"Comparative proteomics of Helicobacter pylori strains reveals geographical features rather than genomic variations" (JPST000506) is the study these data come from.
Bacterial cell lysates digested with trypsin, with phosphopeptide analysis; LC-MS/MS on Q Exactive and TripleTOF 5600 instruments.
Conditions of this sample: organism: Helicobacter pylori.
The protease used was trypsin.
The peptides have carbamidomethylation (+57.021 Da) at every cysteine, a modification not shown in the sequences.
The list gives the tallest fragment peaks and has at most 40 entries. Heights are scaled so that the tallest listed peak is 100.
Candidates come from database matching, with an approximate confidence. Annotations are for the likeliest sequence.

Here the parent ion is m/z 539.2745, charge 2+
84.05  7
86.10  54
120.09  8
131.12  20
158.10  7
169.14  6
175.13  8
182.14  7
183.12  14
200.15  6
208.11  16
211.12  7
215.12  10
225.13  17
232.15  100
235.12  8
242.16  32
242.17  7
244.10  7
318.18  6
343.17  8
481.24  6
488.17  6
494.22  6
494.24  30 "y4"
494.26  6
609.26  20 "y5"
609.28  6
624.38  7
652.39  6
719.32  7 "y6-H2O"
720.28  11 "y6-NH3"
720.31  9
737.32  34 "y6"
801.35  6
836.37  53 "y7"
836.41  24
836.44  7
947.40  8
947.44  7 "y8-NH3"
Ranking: {"LQVQDFDGR": "confident, 99%"}
PTMs: none; Mass error: +8.7 ppm; Matched intensity: 27%; Bond coverage: 4 of 8; Measured neutral mass: 1076.534 Da; Order not fixed by the main ion series: L1-Q2, F6-R9